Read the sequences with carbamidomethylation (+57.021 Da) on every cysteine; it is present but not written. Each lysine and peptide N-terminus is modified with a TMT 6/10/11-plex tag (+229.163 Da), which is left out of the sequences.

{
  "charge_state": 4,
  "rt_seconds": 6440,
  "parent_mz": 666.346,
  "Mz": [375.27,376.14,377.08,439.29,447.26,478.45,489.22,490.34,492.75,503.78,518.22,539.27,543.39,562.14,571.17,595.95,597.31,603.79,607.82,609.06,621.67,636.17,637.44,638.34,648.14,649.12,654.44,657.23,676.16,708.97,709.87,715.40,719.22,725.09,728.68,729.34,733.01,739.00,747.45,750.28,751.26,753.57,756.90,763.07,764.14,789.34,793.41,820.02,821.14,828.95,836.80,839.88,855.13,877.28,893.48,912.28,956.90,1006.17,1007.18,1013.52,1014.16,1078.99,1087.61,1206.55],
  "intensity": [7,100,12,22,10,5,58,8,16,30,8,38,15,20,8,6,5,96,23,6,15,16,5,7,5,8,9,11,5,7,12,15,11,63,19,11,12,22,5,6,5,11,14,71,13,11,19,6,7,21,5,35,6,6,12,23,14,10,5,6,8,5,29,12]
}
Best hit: YQDQLEAEIEETYANFIK (prob. 0.99)
Modifications: only the fixed ones
Explained intensity: 64%
Bond coverage: 11 of 17
Protein: Atlastin-2 (Atl2, Q6PA06)
Taxon: Mus musculus
Precursor neutral mass: 2661.355 Da
Order taken from the database: Y1-D3, Q4-L5, I9-E10, Y13-A14, N15-F16
Fragment annotation:
376.14	y_1
603.79	b_8(2+)
725.09	b_10(2+)
489.22	y_2
539.27	b_7(2+)
839.88	b_12(2+)
503.78	b_6(2+)
1087.61	b_16(2+)
912.28	b_13-H2O(2+)
607.82	y_8(2+)
439.29	b_5(2+)
828.95	y_12(2+)
793.41	y_11(2+)
728.68	y_10(2+)
492.75	y_6(2+)
636.17	b_3
543.39	y_7(2+)
956.90	b_14(2+)
1206.55	b_8
377.08	y_1 M+1
893.48	y_13(2+)
789.34	b_11(2+)
1014.16	y_15(2+) or b_15(2+)
490.34	y_2 M+1
877.28	b_5
750.28	y_4

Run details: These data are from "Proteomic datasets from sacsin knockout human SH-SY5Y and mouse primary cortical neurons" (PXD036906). The sample was obtained from Mus musculus. enzyme=trypsin. Peptides were fragmented with CID. The fragment scans are low resolution (about ±0.5 m/z).